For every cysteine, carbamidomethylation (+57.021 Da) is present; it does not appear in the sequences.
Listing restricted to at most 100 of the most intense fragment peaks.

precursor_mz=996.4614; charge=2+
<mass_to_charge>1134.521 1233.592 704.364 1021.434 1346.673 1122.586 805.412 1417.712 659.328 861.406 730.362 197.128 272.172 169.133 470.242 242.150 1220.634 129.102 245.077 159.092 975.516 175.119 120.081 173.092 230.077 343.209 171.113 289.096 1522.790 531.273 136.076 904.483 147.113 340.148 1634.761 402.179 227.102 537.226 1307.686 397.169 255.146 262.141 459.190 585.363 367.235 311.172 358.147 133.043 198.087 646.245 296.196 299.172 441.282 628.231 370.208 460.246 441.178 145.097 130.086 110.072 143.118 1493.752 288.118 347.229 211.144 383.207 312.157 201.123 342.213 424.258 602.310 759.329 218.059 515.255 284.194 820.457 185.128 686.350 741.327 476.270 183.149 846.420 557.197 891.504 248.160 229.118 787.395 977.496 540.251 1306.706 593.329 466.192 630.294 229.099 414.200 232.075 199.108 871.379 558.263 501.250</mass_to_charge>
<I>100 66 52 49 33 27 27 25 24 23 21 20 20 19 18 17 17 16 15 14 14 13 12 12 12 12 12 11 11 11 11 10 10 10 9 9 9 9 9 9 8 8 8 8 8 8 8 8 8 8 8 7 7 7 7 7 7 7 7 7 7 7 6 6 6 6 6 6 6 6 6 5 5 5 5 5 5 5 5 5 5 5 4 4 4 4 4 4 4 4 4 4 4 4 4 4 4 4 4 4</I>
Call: EDIGCALVLCMAGAGMAPR (confidence 99%)
Modified residues: only the fixed ones
Molecular formula: C81H138N24O26S4
Calculated monoisotopic mass: 1990.9097 Da
Mass error: -0.7 ppm
Explained intensity: 47%
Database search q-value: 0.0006
Measured neutral mass: 1990.908 Da
Order taken from the database: E1-D2, G4-C5, G15-M16
Peak identities: 175.119 is y1, 272.172 is y2, 343.209 is y3, 531.273 is y5, 602.310 is y6, 659.328 is y7, 730.362 is y8, 861.406 is y9, 1021.434 is y10, 1134.521 is y11, 1233.592 is y12, 1346.673 is y13, 1417.712 is y14, 1634.761 is y16, 245.077 is b2, 646.245 is b6, 759.329 is b7, 255.146 is y2-NH3, 340.148 is b3-H2O, 397.169 is b4-H2O, 557.197 is b5-H2O, 628.231 is b6-H2O, 741.327 is b7-H2O, 143.118 is int. IG-CO, 171.113 is int. IG, 185.128 is int. AL, 201.123 is int. DI-CO, 218.059 is int. GC, 229.118 is int. DI, 232.075 is int. CA, 289.096 is int. GCA, 402.179 is int. IGCA, 133.043 is immonium C(cam)

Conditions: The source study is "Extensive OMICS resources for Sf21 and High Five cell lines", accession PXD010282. The study covers Spodoptera frugiperda and Trichoplusia ni. The peptides result from digestion with trypsin. Fragment peaks have been charge-reduced to 1+ wherever their charge could be determined.